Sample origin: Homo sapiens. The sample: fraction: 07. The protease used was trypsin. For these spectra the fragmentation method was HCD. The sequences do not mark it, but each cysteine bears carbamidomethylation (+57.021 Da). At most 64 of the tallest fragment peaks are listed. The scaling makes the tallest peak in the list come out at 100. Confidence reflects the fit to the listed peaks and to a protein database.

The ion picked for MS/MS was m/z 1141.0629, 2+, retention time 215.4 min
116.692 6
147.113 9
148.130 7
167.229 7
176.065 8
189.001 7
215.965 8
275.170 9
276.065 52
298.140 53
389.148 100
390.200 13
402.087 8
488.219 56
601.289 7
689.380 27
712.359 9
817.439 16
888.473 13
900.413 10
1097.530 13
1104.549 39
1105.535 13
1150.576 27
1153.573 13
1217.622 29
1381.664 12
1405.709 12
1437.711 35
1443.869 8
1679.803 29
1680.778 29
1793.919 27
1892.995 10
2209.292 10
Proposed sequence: DCLVLNQGYLSEAGASLVDQK at M+1
Estimated confidence: strong
Modified residues: only the fixed ones; From protein: Phosphatidylinositol 4-kinase type 2-alpha (PI4K2A, Q9BTU6); Precursor neutral mass: 2280.111 Da (M+1 peak); Order not shown by the fragments: D1-C2, N6-Q7, S11-E12, G14-A15, S16-V18
Peak labels: 147.113 y1; 275.170 y2; 276.065 b2; 389.148 b3; 390.200 y3; 488.219 b4; 689.380 y6; 817.439 y8; 888.473 y9; 900.413 b8; 1104.549 y11; 1217.622 y12; 1437.711 y14; 1679.803 y16